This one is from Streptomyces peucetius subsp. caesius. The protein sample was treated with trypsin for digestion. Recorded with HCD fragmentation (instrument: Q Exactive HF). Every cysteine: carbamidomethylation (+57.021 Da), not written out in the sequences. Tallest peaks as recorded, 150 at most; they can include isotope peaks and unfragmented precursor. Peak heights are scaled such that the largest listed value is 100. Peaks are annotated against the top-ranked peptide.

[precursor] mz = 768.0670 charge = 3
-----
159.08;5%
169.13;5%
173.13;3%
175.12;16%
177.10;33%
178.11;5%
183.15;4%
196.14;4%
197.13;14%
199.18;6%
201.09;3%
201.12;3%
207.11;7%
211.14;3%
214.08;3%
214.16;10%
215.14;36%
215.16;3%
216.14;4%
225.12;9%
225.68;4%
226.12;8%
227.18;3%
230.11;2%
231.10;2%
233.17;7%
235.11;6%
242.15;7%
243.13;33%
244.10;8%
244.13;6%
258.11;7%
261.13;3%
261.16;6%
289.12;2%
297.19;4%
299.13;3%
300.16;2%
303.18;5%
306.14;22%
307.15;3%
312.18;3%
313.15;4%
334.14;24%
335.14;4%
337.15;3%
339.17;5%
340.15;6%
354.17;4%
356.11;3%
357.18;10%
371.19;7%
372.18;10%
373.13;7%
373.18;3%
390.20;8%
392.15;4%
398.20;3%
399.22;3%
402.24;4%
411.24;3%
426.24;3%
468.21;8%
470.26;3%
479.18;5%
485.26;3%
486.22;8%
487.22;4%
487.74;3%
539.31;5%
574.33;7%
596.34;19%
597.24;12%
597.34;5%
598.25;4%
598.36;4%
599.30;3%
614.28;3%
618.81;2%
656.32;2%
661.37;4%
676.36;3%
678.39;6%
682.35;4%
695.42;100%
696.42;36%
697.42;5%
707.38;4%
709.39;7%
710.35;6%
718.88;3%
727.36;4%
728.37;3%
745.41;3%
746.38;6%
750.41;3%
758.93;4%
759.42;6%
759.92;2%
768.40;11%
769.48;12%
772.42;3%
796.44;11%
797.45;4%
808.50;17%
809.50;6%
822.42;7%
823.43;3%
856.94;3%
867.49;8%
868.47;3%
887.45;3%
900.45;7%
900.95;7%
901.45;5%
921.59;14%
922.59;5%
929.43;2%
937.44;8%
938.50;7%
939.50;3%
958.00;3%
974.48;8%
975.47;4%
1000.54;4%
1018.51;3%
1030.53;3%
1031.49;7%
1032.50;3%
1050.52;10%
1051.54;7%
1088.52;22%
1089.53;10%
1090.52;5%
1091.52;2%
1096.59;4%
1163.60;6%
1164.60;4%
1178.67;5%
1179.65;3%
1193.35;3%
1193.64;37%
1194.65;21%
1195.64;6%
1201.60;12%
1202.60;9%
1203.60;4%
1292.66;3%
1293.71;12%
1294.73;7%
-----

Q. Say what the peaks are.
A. 175.12: y1 +R | 312.18: y2 +H | 411.24: y3 +V | 539.31: y4 +Q | 596.34: y5 +G | 796.44: y7 +SI | 867.49: y8 +A | 938.50: y9 +A | 1096.59: y11 +SA | 1193.64: y12 +P | 661.37: y13++ +K | 718.88: y14++ +D | 856.94: y16++ +FE | 900.45: y17++ +S | 1030.53: y19++ +FL | 243.13: b2 +EL | 390.20: b3 +F | 225.12: b2-H2O | 215.14: a2 | 230.11: SAA internal | 392.15: FED internal | 398.20: PSAAA internal | 479.18: SFED internal | 216.14: a2 M+1 | 597.34: y5 M+1 | 797.45: y7 M+1 | 900.95: y17++ M+1 | 901.45: y17++ M+2 | 939.50: y9 M+1 | 1194.65: y12 M+1

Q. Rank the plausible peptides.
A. ELFLSFEDKPSAAASIGQVHR
Certainty: very high, 99%
Not ruled out: none
Looks chimeric with: QLDQELIPPVVQR (2+), giving 242.15: b2 | 303.18: y2 | 357.18: b3 | 402.24: y3 | 614.28: b5 | 695.42: y6 | 727.36: b6 | 808.50: y7 | 921.59: y8 | 1293.71: y11